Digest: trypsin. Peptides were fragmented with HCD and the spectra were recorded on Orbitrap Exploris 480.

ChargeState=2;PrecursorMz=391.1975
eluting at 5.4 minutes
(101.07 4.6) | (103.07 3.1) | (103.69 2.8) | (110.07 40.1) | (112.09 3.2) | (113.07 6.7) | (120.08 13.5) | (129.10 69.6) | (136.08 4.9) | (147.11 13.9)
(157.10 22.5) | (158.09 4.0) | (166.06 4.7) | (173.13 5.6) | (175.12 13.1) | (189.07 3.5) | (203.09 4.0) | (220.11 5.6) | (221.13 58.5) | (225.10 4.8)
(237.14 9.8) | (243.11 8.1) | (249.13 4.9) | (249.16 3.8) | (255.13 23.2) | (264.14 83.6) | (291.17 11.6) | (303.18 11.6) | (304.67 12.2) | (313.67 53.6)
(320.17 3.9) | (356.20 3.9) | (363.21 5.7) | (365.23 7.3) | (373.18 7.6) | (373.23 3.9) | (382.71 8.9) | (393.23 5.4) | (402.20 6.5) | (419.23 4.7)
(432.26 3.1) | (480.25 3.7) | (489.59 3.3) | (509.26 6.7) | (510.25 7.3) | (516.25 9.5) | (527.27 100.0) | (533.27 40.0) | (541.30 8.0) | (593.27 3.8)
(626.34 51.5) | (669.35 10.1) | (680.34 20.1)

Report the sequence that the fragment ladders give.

The uncharged mass of the precursor at m/z 391.1975 (2+) is 780.380 Da.

y ions: C-terminus first, starting mass water plus a proton (19.018):
y1 147.11: +128.09 = K
y3 291.17: +144.06 = a mass that would fit G + S
y4 419.23: +128.06 = Q
y5 533.27: +114.04 = N
y6 680.34: +147.07 = F
What is left from the last y ion to MH+: 101.05 = T

That gives TFNQ[gap 144.06]K; these steps do not settle the rest.

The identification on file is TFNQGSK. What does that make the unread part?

144.06 Da is GS, whose residues add up to 144.053.
Whole peptide: calculated 780.377 Da, measured 780.380.

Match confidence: very high, 99%
Marked peaks: {"immonium Q": 101.07, "immonium F": 120.08, "y1-18": 129.10, "y1": 147.11, "a2": 221.13, "b2": 249.13, "y3": 291.17, "y4-17": 402.20, "y4": 419.23, "y5-17": 516.25, "y5": 533.27, "y6": 680.34}